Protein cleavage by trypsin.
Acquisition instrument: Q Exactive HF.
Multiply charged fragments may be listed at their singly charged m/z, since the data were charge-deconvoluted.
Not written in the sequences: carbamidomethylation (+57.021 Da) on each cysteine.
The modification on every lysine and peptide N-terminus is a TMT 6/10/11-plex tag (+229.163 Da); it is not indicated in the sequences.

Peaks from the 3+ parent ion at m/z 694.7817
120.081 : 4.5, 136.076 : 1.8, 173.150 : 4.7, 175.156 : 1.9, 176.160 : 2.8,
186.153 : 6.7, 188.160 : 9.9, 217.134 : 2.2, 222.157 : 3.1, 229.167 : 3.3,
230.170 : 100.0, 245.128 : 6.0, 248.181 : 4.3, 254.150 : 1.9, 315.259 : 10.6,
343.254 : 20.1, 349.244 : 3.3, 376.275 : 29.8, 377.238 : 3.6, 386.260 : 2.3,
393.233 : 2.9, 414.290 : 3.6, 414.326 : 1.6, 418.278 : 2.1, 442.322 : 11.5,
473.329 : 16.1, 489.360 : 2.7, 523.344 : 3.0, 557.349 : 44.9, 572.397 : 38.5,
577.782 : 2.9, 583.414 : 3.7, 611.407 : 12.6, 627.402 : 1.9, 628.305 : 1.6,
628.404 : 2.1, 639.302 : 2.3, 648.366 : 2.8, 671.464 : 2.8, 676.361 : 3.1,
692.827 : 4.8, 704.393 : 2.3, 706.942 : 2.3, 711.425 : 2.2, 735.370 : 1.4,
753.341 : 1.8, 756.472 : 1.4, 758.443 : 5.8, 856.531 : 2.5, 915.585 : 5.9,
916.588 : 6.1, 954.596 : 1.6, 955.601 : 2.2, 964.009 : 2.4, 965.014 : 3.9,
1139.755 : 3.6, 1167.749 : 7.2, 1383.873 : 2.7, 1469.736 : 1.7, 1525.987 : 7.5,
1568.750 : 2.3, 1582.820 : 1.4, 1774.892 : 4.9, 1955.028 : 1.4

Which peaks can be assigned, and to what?
  120.08 imm. F
  217.13 PF-CO internal
  230.17 whole tag
  245.13 PF internal
  254.15 PGV internal
  315.26 a1
  343.25 b1
  376.28 y1
  414.33 a2
  442.32 b2
  557.35 b3
  572.40 y3
  611.41 PGVK internal
  671.46 y4
  711.43 b5
  915.59 y6
  916.59 y6 13C
  1139.76 a7
  1167.75 b7
  1525.99 y10

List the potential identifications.
LVDPGVKPFVPVK
Conf.: 98%
Runners-up: -

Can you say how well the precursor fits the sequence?
The calculated m/z comes out at 694.7813, for an error of +0.6 ppm.

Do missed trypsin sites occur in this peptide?
Zero.

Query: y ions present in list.
y1, y3, y4, y6 and y10.